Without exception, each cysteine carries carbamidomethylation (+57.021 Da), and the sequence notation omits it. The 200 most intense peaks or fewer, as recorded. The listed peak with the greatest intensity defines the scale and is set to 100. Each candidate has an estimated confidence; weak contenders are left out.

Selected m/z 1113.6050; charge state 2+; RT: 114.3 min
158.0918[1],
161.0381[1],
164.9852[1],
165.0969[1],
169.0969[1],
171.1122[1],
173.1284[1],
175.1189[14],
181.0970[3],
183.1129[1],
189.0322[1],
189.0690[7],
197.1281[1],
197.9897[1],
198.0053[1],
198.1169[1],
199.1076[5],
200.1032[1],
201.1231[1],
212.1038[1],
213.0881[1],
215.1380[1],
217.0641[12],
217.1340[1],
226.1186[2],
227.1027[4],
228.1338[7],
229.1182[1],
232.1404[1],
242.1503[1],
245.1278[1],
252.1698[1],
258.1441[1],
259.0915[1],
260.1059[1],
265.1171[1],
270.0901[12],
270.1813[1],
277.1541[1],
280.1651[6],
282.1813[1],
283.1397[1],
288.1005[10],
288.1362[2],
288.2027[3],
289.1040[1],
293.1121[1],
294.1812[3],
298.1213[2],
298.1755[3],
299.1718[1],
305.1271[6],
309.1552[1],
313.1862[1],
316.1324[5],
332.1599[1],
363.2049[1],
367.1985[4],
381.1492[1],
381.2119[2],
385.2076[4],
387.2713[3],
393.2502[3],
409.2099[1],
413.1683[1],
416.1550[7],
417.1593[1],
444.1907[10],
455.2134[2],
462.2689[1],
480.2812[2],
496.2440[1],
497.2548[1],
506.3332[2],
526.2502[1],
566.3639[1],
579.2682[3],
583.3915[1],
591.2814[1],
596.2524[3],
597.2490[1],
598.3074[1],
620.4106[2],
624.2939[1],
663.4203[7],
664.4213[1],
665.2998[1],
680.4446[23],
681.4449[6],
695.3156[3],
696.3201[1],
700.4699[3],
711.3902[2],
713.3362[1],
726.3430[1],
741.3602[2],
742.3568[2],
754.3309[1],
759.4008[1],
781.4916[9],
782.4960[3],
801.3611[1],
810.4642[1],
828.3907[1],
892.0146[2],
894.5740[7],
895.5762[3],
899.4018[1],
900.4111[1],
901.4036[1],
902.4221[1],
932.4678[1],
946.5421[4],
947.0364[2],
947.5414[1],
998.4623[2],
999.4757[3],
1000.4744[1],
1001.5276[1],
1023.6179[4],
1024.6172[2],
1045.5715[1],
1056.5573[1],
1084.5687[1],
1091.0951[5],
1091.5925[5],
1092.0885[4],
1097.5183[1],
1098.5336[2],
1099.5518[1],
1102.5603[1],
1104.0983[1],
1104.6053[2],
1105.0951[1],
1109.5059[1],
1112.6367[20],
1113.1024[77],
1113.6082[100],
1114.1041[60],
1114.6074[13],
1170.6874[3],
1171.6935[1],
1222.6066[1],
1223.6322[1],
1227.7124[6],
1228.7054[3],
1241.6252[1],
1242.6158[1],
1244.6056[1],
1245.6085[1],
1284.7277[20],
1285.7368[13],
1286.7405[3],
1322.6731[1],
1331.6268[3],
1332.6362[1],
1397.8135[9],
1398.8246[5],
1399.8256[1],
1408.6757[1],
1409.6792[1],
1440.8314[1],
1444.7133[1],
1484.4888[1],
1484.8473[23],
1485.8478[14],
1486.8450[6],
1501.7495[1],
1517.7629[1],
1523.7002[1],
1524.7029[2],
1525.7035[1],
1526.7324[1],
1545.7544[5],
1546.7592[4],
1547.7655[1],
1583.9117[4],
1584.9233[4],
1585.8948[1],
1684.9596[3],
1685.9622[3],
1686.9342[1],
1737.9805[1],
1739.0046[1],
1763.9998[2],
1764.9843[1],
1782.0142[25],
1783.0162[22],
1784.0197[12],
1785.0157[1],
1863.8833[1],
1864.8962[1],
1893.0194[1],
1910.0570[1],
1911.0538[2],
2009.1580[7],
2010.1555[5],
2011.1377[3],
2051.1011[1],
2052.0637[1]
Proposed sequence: unassigned

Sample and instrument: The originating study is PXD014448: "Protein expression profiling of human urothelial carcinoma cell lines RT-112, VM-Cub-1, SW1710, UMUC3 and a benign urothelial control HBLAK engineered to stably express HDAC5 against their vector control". The biological source of the sample is Homo sapiens. The study examines how stable lentiviral overexpression of HDAC5 changes the proteome of four urothelial carcinoma cell lines (RT112, VM-Cub-1, SW1710, UM-UC-3), each compared with its vector-only control. A benign immortalized urothelial cell line (HBLAK) with vector only was included as a non-cancerous reference. Conditions of this sample: strain: VM-CUB-1; material: cultured cells; genotype: HDAC5 overexpression (lentiviral); health: urothelial carcinoma; medium: DMEM GlutaMAX with 10% fetal calf serum. Proteins were digested with trypsin. The peptide ions were fragmented by HCD; the mass spectrometer was Q Exactive.